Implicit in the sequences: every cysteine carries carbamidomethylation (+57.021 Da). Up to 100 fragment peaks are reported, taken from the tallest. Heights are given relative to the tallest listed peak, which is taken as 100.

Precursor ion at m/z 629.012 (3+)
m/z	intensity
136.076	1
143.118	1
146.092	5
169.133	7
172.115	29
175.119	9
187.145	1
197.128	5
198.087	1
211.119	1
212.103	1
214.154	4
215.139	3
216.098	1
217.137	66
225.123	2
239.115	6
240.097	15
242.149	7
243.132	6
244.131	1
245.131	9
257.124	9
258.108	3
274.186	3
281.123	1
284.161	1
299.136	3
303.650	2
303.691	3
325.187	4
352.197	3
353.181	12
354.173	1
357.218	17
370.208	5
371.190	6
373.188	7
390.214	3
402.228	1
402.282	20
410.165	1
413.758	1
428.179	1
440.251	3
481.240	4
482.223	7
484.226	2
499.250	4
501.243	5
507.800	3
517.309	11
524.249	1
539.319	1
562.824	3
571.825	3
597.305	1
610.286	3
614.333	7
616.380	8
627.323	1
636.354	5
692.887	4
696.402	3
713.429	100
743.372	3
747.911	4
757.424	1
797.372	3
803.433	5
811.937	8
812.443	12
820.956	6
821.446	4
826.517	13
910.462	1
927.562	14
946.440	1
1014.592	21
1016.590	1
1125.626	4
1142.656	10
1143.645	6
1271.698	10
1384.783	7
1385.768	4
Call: MIQQLEQSTLPVDKVR
How sure: 99%
Calculated monoisotopic mass: 1884.0139 Da; Cleavages seen: 14 of 15; Organism: Streptococcus mutans; Measured neutral mass: 1884.014 Da; Order not shown by the fragments: M1-I2
Annotated peaks: 175.12 y1 | 274.19 y2 | 402.28 y3 | 517.31 y4 | 616.38 y5 | 713.43 y6 | 357.22 y6(2+) | 826.52 y7 | 413.76 y7(2+) | 927.56 y8 | 1014.59 y9 | 507.80 y9(2+) | 1142.66 y10 | 571.83 y10(2+) | 1271.70 y11 | 636.35 y11(2+) | 1384.78 y12 | 692.89 y12(2+) | 820.96 y14(2+) | 245.13 b2 | 373.19 b3 | 501.24 b4 | 614.33 b5 | 743.37 b6 | 696.40 y6-NH3 | 1125.63 y10-NH3 | 562.82 y10-H2O(2+) | 747.91 y13-H2O(2+) | 811.94 y14-H2O(2+) | 812.44 y14-NH3(2+) | 484.23 b4-NH3 | 597.31 b5-NH3 | 217.14 a2 | 169.13 int. PV-CO | 187.15 int. TL-CO | 197.13 int. PV | 198.09 int. QS-H2O | 214.15 int. IQ-CO | 215.14 int. TL | 216.10 int. QS | 225.12 int. LE-H2O | 240.10 int. EQ-H2O | 242.15 int. IQ | 243.13 int. LE | 244.13 int. DK | 257.12 int. QQ | 258.11 int. EQ | 353.18 int. QLE-H2O | 370.21 int. IQQ | 371.19 int. QLE | 440.25 int. PVDK | 499.25 int. QQLE | 539.32 int. PVDKV

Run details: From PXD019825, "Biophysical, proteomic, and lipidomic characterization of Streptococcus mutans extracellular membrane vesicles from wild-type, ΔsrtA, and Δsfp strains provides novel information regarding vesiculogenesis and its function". Organism: Streptococcus mutans serotype C. Experimental condition: material: cytoplasmic membrane; medium: Terleckyj defined medium; genotype: wild type. Proteins were proteolysed with trypsin. Recorded on Q Exactive HF.